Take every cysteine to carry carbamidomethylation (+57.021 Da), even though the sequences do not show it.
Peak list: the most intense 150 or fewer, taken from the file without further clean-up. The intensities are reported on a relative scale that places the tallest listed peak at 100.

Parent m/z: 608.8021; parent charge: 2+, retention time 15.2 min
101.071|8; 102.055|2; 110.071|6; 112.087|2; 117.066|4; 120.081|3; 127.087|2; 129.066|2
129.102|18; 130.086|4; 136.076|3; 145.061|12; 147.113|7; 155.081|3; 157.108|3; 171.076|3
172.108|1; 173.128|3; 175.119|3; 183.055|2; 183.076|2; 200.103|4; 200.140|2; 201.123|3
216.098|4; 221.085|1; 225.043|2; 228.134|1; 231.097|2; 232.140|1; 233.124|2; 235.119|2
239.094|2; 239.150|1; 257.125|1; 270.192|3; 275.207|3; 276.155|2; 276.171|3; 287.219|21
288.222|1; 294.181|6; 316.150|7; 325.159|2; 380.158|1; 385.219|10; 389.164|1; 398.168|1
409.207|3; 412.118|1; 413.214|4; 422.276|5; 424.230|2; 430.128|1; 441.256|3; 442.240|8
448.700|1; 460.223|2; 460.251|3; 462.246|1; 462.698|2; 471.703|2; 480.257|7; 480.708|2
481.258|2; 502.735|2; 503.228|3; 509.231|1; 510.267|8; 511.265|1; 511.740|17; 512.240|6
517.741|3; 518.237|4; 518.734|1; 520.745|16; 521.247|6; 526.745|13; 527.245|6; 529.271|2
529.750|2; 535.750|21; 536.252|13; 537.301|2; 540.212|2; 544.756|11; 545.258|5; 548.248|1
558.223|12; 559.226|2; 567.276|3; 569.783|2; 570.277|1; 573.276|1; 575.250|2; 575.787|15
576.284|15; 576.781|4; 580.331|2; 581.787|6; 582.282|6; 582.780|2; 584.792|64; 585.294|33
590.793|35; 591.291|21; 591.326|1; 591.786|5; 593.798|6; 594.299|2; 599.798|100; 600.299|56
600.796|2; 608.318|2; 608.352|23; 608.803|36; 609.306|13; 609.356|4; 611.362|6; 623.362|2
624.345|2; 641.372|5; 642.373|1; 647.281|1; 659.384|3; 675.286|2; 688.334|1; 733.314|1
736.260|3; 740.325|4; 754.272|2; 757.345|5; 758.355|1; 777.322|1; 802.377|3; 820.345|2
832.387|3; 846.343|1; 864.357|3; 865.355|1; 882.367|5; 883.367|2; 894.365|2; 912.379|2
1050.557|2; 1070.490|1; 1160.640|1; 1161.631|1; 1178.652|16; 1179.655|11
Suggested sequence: RIDGSLDFKK with a calcium ion in place of two protons (+37.947 Da); the site is not settled (probable)
Protein match: Fibrinogen gamma chain (Fgg, Q8VCM7)
Residues: 222-231
Species: Mus musculus
Neutral mass: 1215.590 Da
Annotation: 147.113 -> y1 | 275.207 -> y2 | 422.276 -> y3 | 575.250 -> y4 | 688.334 -> y5 | 832.387 -> y7 | 270.192 -> b2 | 385.219 -> b3 | 442.240 -> b4 | 529.271 -> b5 | 398.168 -> b7++ | 471.703 -> b8++ | 1070.490 -> b9 | 535.750 -> b9++ | 129.102 -> y1-H2O | 130.086 -> y1-NH3 | 558.223 -> y4-NH3 | 424.230 -> b4-H2O | 624.345 -> b6-H2O | 777.322 -> b7-H2O | 389.164 -> b7-H2O++ | 462.698 -> b8-H2O++ | 526.745 -> b9-H2O++ | 599.798 -> parent-H2O++ | 608.803 -> parent++ | 112.087 -> Imm-R-NH3 | 120.081 -> Imm-F | 527.245 -> b9-H2O++ isotope | 536.252 -> b9++ isotope | 559.226 -> y4-NH3 isotope | 600.299 -> parent-H2O++ isotope | 600.796 -> parent-H2O++ 2nd isotope | 609.306 -> parent++ isotope

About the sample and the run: The biological material was derived from Mus musculus. Sample details: material: blood plasma. Cleavage enzyme: trypsin. Fragmentation method: HCD.